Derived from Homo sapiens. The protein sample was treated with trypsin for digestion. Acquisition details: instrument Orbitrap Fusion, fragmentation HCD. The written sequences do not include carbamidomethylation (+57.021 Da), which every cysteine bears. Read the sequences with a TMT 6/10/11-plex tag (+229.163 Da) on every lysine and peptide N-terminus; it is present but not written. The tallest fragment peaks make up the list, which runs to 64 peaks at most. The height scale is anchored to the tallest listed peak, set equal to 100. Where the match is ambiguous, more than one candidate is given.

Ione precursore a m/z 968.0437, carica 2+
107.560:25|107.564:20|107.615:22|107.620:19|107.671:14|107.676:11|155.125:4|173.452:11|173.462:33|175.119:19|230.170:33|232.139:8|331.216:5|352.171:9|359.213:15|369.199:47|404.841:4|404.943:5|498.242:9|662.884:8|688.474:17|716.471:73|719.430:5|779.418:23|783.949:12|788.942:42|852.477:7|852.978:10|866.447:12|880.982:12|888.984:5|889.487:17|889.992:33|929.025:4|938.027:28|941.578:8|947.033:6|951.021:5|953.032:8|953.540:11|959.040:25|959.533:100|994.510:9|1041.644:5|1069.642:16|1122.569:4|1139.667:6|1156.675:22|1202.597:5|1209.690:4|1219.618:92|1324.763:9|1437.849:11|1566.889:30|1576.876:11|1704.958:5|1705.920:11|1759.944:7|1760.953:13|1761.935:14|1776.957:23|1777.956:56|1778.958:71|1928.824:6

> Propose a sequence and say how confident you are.
1. EKPQQSPAIEHGR [very high, 99%]

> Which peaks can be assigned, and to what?
y1 175.12, y2 232.14, y3 369.20, y4 498.24, y7 779.42, y8 866.45, y9 994.51, y10 1122.57, y11 1219.62, y12 1576.88, y12^2 788.94, b1 359.21, b2 716.47, b4 941.58, b5 1069.64, b6 1156.68, b8 1324.76, b8^2 662.88, b9 1437.85, b9^2 719.43, b10 1566.89, b10^2 783.95, b11^2 852.48, b12^2 880.98, y3-NH3 352.17, y11-NH3 1202.60, a1 331.22, a2 688.47, a5 1041.64, p-H2O^2 959.04, p-NH3^2 959.53, tag ion 230.17, b11^2 M+1 852.98

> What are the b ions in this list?
b1, b2, b4, b5, b6, b8, b9, b10, b11 and b12.

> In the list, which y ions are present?
y1, y2, y3, y4, y7, y8, y9, y10, y11 and y12.

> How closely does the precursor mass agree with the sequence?
Compared with the calculated m/z (968.0443), the error amounts to -0.6 ppm.

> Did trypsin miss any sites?
Missed sites: 0.